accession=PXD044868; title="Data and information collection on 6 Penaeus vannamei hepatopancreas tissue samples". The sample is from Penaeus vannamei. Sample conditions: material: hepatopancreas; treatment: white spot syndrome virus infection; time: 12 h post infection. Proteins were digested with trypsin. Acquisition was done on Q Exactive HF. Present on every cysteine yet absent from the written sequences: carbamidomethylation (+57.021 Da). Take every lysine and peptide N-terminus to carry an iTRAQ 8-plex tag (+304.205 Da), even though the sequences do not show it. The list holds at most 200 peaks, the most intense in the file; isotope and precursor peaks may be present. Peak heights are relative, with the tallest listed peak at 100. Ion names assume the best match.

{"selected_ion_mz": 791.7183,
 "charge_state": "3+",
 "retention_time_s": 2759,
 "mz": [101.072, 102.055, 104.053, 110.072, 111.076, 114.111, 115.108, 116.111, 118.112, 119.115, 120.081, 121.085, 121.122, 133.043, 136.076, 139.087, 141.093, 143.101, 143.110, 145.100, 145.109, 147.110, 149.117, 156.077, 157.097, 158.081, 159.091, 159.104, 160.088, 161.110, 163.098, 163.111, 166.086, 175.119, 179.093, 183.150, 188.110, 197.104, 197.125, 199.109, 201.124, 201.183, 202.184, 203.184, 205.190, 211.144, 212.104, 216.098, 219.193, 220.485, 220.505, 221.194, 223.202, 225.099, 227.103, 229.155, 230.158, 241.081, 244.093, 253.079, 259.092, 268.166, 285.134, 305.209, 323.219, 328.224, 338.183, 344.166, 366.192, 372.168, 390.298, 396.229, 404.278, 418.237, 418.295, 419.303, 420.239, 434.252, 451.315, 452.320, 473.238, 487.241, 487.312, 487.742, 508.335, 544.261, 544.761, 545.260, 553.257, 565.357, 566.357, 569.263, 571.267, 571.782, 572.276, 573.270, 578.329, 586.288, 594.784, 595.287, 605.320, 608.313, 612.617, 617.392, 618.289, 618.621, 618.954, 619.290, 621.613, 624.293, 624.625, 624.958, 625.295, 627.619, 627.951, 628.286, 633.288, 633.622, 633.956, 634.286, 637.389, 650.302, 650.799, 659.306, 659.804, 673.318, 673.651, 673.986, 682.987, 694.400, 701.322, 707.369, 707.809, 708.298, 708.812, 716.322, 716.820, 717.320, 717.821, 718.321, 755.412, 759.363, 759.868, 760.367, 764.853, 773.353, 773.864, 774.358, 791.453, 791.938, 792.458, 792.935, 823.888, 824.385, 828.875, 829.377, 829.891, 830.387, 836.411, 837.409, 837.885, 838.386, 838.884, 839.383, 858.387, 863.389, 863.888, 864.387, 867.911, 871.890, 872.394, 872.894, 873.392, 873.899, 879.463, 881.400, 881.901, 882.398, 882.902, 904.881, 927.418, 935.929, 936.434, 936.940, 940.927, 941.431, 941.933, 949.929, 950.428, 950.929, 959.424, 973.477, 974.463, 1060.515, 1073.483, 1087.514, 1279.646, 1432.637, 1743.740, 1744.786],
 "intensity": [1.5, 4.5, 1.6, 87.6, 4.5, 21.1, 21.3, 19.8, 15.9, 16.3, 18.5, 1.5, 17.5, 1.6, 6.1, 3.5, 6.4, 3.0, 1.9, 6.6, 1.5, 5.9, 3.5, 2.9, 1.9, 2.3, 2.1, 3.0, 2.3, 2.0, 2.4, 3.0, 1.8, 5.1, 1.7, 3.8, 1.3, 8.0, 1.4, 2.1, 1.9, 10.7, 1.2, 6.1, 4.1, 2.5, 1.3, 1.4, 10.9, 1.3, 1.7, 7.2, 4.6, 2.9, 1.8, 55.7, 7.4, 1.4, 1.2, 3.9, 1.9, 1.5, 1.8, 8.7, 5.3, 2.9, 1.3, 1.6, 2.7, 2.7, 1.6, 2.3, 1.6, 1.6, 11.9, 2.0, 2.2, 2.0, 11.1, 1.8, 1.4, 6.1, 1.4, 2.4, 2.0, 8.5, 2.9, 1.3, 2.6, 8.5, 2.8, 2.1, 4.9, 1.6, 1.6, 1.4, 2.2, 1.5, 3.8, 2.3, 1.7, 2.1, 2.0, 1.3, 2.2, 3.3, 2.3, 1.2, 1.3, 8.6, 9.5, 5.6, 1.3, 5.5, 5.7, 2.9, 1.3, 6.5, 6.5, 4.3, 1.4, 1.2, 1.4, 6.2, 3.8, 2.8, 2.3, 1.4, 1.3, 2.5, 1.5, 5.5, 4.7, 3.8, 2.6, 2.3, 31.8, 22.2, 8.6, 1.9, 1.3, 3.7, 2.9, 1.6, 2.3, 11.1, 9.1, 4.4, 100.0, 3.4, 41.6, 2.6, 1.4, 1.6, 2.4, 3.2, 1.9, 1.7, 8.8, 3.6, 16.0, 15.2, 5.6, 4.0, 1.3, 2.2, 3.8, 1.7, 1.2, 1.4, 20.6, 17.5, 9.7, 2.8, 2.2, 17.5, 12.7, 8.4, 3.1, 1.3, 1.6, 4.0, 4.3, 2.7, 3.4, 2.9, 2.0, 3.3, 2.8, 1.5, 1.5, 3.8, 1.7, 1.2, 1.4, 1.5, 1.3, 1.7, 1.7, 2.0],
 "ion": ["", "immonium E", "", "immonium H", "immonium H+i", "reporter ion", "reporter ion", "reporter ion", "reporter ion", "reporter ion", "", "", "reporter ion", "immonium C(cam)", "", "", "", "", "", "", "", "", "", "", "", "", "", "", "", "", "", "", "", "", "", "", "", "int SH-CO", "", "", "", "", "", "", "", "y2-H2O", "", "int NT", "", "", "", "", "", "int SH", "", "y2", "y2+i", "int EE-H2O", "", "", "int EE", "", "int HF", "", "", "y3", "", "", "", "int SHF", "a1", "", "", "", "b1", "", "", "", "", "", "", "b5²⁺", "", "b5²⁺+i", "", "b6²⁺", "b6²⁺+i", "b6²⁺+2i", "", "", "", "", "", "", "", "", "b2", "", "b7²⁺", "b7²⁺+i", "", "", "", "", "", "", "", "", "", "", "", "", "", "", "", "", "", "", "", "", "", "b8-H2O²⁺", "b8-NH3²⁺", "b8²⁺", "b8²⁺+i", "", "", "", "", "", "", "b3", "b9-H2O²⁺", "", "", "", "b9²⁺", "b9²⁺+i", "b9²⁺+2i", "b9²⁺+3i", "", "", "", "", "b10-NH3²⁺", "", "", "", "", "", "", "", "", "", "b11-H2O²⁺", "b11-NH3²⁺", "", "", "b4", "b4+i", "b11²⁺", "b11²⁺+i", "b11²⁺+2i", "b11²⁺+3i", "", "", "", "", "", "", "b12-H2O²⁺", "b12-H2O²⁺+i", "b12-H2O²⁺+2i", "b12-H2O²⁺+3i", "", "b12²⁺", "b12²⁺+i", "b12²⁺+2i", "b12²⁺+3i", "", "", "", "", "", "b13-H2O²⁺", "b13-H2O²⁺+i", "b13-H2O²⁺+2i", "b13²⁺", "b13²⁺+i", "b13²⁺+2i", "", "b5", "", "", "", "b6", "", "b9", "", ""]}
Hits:
1. ICEEHNTEDLESHFVPL, probability 99%
Modifications: only the fixed ones | Theoretical neutral mass: 2372.1261 Da | Error: +2.9 ppm | Matched intensity: 52% | Backbone bonds with an ion: 14 of 16 | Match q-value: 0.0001 | Observed mass: 2372.133 Da